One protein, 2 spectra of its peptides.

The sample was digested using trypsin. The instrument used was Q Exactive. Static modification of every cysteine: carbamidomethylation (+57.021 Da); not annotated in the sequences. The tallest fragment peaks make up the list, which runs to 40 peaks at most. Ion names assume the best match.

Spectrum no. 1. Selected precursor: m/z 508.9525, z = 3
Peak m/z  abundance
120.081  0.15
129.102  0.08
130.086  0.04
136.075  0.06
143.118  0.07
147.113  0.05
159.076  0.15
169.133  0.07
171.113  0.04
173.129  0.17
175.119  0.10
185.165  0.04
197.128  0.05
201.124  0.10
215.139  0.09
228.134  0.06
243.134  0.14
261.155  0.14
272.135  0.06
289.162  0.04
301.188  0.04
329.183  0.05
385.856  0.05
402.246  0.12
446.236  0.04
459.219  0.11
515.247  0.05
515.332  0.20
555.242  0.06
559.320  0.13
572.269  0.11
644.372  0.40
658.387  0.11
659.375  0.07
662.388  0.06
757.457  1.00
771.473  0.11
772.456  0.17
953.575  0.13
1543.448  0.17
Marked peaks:
- y1, 175.119
- y2, 289.162
- y3, 402.246
- y4, 515.332
- y5, 644.372
- y6, 757.457
- y8, 953.575
- b2, 159.076
- b4, 329.183
- b6, 572.269
- y2-NH3, 272.135
- b6-NH3, 555.242
- a4, 301.188
- internal AV-CO, 143.118
- internal PV-CO, 169.133
- internal AV, 171.113
- internal PV, 197.128
- internal IE-CO, 215.139
- internal LN, 228.134
- internal IE, 243.134
Peptide call: SAAVENPVIEILNR (almost certain, 99%)
Probable co-eluting peptide: SLEANIQLVLNNAK (3+), giving y1 147.113, b2 201.124, y4 446.236, b5 515.247, y5 559.320, y6 658.387, y7 771.473

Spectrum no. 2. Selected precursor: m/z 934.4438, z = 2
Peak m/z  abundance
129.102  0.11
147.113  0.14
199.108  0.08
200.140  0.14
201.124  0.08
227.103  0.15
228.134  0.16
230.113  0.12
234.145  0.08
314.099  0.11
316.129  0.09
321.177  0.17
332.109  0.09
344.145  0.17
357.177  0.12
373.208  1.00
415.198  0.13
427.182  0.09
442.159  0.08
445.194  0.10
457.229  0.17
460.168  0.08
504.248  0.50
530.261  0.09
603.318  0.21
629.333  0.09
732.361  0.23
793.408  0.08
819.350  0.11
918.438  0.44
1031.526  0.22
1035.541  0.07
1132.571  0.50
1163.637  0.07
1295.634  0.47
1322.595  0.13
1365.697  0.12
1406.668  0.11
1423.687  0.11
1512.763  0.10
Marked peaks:
- y1, 147.113
- y3, 373.208
- y4, 504.248
- y5, 603.318
- y6, 732.361
- y7, 918.438
- y8, 1031.526
- y9, 1132.571
- y10, 1295.634
- y11, 1423.687
- b3, 344.145
- b4, 445.194
- y1-H2O, 129.102
- y11-NH3, 1406.668
- b4-H2O, 427.182
- b7-H2O, 819.350
- a2, 201.124
- internal PE-CO, 199.108
- internal PE, 227.103
- internal TQ, 230.113
- internal DDT-H2O, 314.099
- internal WE, 316.129
- internal DDT, 332.109
- internal WEV, 415.198
- internal DDTQ, 460.168
- internal TLWE, 530.261
Peptide call: IDDTQYTLWEVMPEK (almost certain, 99%)
Probable co-eluting peptide: NLEFSDKEIMDIISSK (2+), giving b2 228.134, y2 234.145, y3 321.177, b3 357.177, y7 793.408, y9 1035.541, y10 1163.637, b11 1322.595, y12 1365.697, y13 1512.763

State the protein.
Flagellar motor switch protein FliN (fliN, A0A0B7H0B5, Treponema phagedenis).

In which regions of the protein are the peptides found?
SAAVENPVIEILNR (64-77), IDDTQYTLWEVMPEK (189-203).

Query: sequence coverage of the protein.
Covered residues: 29/377 (8%).